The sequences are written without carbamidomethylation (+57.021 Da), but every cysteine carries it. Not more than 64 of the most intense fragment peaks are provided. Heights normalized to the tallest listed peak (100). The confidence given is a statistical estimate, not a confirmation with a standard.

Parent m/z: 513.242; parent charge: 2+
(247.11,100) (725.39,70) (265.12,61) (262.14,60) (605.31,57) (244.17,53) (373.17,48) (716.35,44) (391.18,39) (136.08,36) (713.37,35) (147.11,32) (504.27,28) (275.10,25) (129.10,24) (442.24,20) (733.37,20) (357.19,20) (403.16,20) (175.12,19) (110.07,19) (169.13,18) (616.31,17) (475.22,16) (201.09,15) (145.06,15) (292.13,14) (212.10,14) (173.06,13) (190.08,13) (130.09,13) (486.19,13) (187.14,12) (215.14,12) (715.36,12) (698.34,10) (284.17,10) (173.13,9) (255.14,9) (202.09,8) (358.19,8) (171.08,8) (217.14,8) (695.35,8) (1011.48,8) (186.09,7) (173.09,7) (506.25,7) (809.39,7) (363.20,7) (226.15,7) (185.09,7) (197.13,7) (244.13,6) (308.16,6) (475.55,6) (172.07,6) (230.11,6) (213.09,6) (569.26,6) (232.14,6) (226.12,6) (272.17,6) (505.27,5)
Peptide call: EYQTIEDK 99%
Molecular formula: C44H68N10O18 | Monoisotopic mass: 1024.4713 Da | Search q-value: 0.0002 | Neutral mass: 1024.469 Da | Residues the ladder does not order: E1-Y2, T4-I5
Explained peaks:
- 129.10: y1-H2O
- 130.09: y1-NH3
- 136.08: Y immonium
- 147.11: y1
- 187.14: int TI-CO
- 197.13: int TI-H2O
- 212.10: int QT-H2O
- 215.14: int TI
- 230.11: int QT
- 244.13: y2-H2O
- 262.14: y2
- 265.12: a2
- 275.10: b2-H2O
- 292.13: int YQ
- 358.19: y6-H2O(2+)
- 373.17: y3-H2O
- 391.18: y3
- 403.16: b3-H2O
- 605.31: y5
- 715.36: y6-H2O
- 716.35: y6-NH3
- 733.37: y6

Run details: The origin of the sample is Bos taurus. Recorded for this sample: strain: Holstein; material: rumen epithelium. The proteins were cleaved with trypsin. The instrument in this experiment was Q Exactive HF; ions were fragmented by HCD.